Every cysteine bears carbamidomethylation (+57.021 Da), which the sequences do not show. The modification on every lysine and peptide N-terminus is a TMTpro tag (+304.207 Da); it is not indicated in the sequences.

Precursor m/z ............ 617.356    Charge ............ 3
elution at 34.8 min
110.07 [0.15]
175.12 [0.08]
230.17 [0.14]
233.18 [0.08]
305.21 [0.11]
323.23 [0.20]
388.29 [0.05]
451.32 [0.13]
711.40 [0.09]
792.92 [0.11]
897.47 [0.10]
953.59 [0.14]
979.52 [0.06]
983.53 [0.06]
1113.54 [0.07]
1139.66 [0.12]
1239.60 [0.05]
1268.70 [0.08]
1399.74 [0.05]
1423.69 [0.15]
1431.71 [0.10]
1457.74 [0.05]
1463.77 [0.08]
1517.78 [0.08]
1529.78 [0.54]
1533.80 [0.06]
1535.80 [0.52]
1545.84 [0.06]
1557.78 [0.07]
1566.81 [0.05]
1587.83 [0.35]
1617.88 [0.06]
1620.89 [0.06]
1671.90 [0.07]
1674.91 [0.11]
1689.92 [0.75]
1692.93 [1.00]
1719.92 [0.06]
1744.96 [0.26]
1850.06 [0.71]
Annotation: intact tag = 305.21, y1 = 451.32, y3 = 711.40, y5 = 897.47, b3 = 953.59, y7 = 1113.54, b5 = 1139.66, b6 = 1268.70, b7 = 1399.74, p = 1850.06
Best hit: KTDADEMK
Confidence: 90%
Modifications: only the fixed ones
Calculated mass: 1849.0437 Da
Intensity explained: 23%
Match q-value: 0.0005
From protein: Helicase-like transcription factor (Hltf, A0A8I6AF43)
Protein's organism: Rattus norvegicus
Neutral mass: 1849.046 Da
Stretches of unproven order: T2-D3, A4-D5

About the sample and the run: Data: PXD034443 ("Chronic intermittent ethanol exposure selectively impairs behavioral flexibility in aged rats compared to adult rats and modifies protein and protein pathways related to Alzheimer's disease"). organism=Rattus norvegicus. Sample conditions: material: hippocampus; time: aged (70 weeks old at start); tmt mix: ethanol gavage and water gavage rats; fraction: 2. The proteins underwent trypsin digestion. Spectra from Q Exactive HF.